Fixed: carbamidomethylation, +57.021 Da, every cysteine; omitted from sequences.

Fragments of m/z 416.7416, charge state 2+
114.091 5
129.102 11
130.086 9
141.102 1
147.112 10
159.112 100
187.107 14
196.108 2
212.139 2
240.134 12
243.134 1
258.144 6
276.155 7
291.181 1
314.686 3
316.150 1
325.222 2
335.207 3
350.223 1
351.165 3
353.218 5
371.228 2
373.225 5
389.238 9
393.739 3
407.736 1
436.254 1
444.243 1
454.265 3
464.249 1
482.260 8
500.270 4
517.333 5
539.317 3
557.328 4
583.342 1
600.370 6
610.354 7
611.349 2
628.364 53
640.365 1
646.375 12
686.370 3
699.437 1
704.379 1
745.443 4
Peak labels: y1-H2O at 129.102, y1-NH3 at 130.086, y1 at 147.112, a2 at 159.112, b2 at 187.107, internal-IE at 243.134, y2-H2O at 258.144, y2 at 276.155, y5-H2O 2+ at 314.686, b3 at 316.150, y3-H2O at 371.228, y6 2+ at 373.225, y3 at 389.238, precursor-H2O 2+ at 407.736, b4 at 444.243, internal-EKIE at 500.270, y4 at 517.333, b5-H2O at 539.317, b5 at 557.328, y5-H2O at 628.364, y5 at 646.375, b6 at 686.370, y6 at 745.443
Peptide call: SVEKIEK (confidence 0.99)
Modifications: none; Elemental formula: C36H65N9O13; Calculated mass: 831.4702 Da; Cleavages seen: 6 of 6; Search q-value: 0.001; From protein: Conserved oligomeric Golgi complex subunit 2 (COG2, Q14746); Location: 139-145

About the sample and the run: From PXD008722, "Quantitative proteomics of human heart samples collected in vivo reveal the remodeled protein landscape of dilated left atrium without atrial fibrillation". The origin of the sample is Homo sapiens. The sample: material: right atrium biopsy; clinical group: mitral valve regurgitation; fraction: 12. The proteins were cleaved with trypsin. For these measurements the instrument was Q Exactive and fragmentation was done by HCD.